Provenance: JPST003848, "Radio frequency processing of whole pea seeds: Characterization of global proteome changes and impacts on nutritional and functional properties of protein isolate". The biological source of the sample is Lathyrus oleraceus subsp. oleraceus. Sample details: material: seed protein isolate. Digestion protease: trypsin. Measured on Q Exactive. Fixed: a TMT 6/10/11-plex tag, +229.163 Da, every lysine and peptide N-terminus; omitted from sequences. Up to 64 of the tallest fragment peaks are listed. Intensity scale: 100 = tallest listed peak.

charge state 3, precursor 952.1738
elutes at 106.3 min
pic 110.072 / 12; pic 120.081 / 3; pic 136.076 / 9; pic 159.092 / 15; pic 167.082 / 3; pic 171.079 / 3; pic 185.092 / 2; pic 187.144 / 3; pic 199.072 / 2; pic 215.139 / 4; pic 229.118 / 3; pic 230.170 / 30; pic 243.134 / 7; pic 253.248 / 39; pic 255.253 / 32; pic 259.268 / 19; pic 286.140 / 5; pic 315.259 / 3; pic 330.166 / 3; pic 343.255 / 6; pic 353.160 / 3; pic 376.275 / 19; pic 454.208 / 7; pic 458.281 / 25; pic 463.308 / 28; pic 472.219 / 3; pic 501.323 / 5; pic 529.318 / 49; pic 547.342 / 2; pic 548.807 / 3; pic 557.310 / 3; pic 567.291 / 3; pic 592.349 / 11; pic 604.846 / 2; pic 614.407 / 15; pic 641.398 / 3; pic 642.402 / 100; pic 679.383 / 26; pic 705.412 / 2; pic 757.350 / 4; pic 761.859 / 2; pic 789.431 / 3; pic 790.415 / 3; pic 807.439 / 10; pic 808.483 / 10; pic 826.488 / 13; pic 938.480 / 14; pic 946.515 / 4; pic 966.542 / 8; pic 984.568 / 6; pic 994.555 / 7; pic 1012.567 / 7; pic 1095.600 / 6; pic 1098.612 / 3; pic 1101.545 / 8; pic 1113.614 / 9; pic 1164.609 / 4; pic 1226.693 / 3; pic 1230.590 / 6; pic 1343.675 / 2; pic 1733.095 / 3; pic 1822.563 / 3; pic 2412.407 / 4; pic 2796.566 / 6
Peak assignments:
immonium Y	136.076
immonium W	159.092
int. PS-18	167.082
int. PS	185.092
int. TI-28	187.144
int. TI	215.139
int. ID	229.118
tag ion	230.170
int. LE	243.134
int. IDG	286.140
a1	315.259
int. TID	330.166
b1	343.255
y1	376.275
b2	458.281
y2	463.308
int. PSWT	472.219
a3	501.323
b3	529.318
y3	592.349
a4	614.407
b4	642.402
y4	679.383
y5-18	789.431
y5-17	790.415
y5	807.439
b6-18	808.483
b6	826.488
y6	938.480
a7	984.568
b7-18	994.555
b7	1012.567
b8-18	1095.600
y7	1101.545
b8	1113.614
b9	1226.693
y8	1230.590
y9	1343.675
Proposed sequence: IDAIPSWTIDGILEYMQSESK, probability 99%
Formula: C123[13C]8H206N26[15N]2O40S
Mass error: +4.2 ppm
Cleavages seen: 17 of 20
Source protein: Serine/threonine-protein kinase BSK1-like TPR repeats domain-containing protein (KIW84_030318, A0A9D5AYR8)
Organism: Pisum sativum
Precursor neutral mass: 2853.500 Da
Residues the ladder does not order: P5-S6, D10-I12